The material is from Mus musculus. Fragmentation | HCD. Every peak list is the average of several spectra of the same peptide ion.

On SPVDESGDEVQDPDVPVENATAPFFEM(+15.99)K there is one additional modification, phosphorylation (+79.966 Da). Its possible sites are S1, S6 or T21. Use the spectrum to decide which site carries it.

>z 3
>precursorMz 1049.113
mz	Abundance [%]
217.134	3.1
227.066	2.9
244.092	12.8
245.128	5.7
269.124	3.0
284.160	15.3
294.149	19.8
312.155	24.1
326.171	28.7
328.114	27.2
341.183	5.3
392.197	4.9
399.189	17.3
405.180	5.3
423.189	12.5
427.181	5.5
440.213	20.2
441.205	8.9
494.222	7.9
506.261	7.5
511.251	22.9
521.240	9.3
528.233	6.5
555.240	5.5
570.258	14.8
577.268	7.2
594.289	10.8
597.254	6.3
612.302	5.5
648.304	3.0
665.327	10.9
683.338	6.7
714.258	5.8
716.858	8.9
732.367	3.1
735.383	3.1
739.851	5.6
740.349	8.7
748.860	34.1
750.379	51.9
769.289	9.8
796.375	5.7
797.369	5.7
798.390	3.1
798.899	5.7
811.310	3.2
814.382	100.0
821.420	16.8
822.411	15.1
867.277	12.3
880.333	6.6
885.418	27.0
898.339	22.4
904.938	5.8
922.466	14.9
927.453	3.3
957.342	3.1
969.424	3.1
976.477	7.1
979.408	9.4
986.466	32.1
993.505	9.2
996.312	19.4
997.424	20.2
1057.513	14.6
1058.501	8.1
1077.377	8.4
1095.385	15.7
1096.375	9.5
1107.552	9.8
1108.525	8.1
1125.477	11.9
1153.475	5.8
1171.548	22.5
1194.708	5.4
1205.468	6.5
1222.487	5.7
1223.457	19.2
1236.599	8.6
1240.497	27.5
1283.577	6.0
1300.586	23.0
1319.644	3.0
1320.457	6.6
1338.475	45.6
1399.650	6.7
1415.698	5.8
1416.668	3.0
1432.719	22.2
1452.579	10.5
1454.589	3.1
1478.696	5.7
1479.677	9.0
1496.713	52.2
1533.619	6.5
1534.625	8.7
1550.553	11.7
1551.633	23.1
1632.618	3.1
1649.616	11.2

Assigned site S6: SPVDES(+79.97)GDEVQDPDVPVENATAPFFEM(+15.99)K. The signal assigned to b3 at 284.160 and b5 at 528.233 is compatible with S6 and not with S1. A fit to y13^2+ at 748.860, b12 at 1338.475 and y13 at 1496.713 is obtained with S6 and not with T21.

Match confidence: 98%
Fragment matches: y6 (814.382); y13 (1496.713); y6-CH4SO (750.379); b12 (1338.475); y13^2+ (748.860); y8 (986.466); PVE internal (326.171); b12-H3PO4 (1240.497); DPD internal (328.114); y7 (885.418); PVD internal (312.155); b15-H3PO4 (1551.633); y11 (1300.586); PVENA internal (511.251); y10 (1171.548); b9-H3PO4 (898.339); y13-CH4SO (1432.719); b10-H3PO4 (997.424); VQDP internal (440.213); y2 (294.149); b9 (996.312); b11 (1223.457); b4 (399.189); y7-CH4SO (821.420); b10 (1095.385); b3 (284.160); y7-CH4SO isotope (822.411); y8-CH4SO (922.466); y4 (570.258); y9 (1057.513); QD internal (244.092); y3 (423.189); b8 (867.277); b11-H3PO4 (1125.477); b14 (1550.553); b15 (1649.616); b14-H3PO4 (1452.579); y10-CH4SO (1107.552); b10 isotope (1096.375); PFFE internal (521.240); y9-CH4SO (993.505); y13-NH3 (1479.677); PVDE internal (441.205); y13-CH4SO^2+ (716.858); y13-NH3^2+ (740.349); y11-CH4SO (1236.599); b10-H2O (1077.377); y9 isotope (1058.501); y4-CH4SO (506.261); y10-H2O^2+ (577.268); y12 (1399.650); b12-H2O (1320.457); b5 (528.233); b6-H3PO4 (597.254); y11-NH3 (1283.577); y6-H2O isotope (797.369); y6-H2O (796.375); PF internal (245.128); y14^2+ isotope (798.899); y13-H2O (1478.696); y13-H2O^2+ (739.851); PVENAT internal (612.302); DPDV internal (427.181); ATAP internal (341.183); y3-H2O (405.180); PFF internal (392.197); y14^2+ (798.390); PF-CO internal (217.134)